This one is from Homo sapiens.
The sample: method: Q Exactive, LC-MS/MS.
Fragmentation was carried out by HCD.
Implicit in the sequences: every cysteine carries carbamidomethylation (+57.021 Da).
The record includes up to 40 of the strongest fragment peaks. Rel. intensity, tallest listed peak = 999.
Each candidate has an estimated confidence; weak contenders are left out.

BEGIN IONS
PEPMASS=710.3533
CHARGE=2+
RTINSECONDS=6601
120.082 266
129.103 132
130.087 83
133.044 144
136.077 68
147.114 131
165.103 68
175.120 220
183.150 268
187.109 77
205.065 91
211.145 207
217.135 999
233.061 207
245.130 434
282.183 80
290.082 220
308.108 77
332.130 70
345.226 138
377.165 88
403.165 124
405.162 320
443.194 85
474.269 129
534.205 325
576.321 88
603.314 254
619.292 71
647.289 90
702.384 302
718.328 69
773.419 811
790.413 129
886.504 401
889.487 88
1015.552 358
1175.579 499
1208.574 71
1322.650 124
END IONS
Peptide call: PFCEIAVEEAVR (0.99)
Modified residues: only the fixed ones
Elemental formula: C62H98N16O20S
Protein's organism: Homo sapiens
Precursor neutral mass: 1418.692 Da
Labelled peaks: 217.135: a2 | 773.419: y7 | 1175.579: y10 | 245.130: b2 | 886.504: y8 | 1015.552: y9 | 534.205: b4 | 405.162: b3 | 702.384: y6 | 120.082: imm(F) | 603.314: y5 | 290.082: int(CE) | 175.120: y1 | 133.044: imm(C(cam)) | 345.226: y3 | 474.269: y4 | 403.165: int(CEI) | 1322.650: y11 | 647.289: b5 | 377.165: a3 | 308.108: int(FC) | 619.292: a5 | 718.328: b6